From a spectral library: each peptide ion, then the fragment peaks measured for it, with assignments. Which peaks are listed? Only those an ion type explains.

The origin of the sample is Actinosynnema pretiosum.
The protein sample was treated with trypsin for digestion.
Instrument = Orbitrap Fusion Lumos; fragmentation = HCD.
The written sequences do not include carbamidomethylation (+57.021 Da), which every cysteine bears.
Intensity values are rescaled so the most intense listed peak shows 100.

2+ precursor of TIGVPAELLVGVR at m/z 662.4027
  (141.102,4) internal PA-CO
  (143.118,2) internal IG-CO
  (169.097,6) internal PA
  (171.112,2) internal IG
  (175.119,10) y_1
  (187.144,56) a_2
  (197.128,2) b_2-H2O
  (215.139,31) b_2
  (243.134,2) internal EL
  (272.160,40) b_3
  (298.139,15) internal PAE
  (314.179,3) y_3-NH3
  (331.209,3) y_3
  (411.223,14) internal PAEL
  (430.277,4) y_4
  (524.307,9) internal PAELL
  (543.363,5) y_5
  (623.376,2) internal PAELLV
  (656.445,13) y_6
  (785.486,8) y_7
  (856.523,12) y_8
  (936.545,3) y_9-NH3
  (953.577,100) y_9
  (1109.665,23) y_11
Reliability: 99%

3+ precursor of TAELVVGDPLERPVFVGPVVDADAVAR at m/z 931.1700
  (145.097,45) a_2
  (155.081,12) b_2-H2O
  (158.091,8) y_1-NH3
  (169.134,15) internal PV-CO
  (173.092,75) b_2
  (175.119,39) y_1
  (183.148,13) internal PL-CO
  (185.164,11) internal LV-CO
  (197.129,22) internal PV
  (201.086,15) internal AE
  (211.145,13) internal PL
  (213.159,8) internal LV
  (215.138,19) internal EL-CO
  (229.129,12) y_2-NH3
  (243.133,24) internal EL
  (254.149,10) internal VGP
  (258.107,8) internal ADA
  (284.123,11) b_3-H2O
  (302.134,100) b_3
  (314.169,9) internal AEL
  (340.185,8) internal PLE
  (344.196,7) internal PVF
  (373.134,8) internal DADA
  (383.194,6) internal GDPL
  (387.223,7) a_4
  (397.209,8) b_4-H2O
  (415.217,25) b_4
  (416.262,81) y_4
  (496.286,22) internal PLER
  (602.326,62) y_6
  (717.351,9) y_7
  (816.422,10) y_8
  (834.466,6) y_16^2
  (1004.052,35) y_19^2
  (1012.538,12) y_10
  (1069.559,28) y_11
  (1168.627,11) y_12
  (1511.823,24) y_15
  (1512.822,41) y_15 M+1
Reliability: 99%

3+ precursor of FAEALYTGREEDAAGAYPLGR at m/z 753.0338
  (120.081,100) F immonium
  (136.076,47) Y immonium
  (158.093,13) y_1-NH3
  (171.112,16) internal LG
  (173.091,14) internal AE-CO
  (175.119,50) y_1
  (183.149,11) internal PL-CO
  (191.118,61) a_2
  (201.087,29) internal AE
  (211.144,12) internal PL
  (219.113,49) b_2
  (268.165,15) internal PLG
  (272.124,24) internal AEA
  (348.155,24) b_3
  (419.192,12) b_4
  (425.251,21) y_4-NH3
  (442.275,49) y_4
  (605.344,12) y_5
  (676.381,11) y_6
  (731.362,30) y_14^2
  (733.402,43) y_7
  (781.881,11) y_15^2
  (804.434,24) y_8
  (863.419,51) y_16^2
  (875.472,54) y_9
  (919.947,29) y_17^2
  (955.469,22) y_18^2
  (990.510,16) y_10
  (1020.006,20) y_19^2
  (1119.533,13) y_11
  (1248.587,13) y_12
Reliability: 99%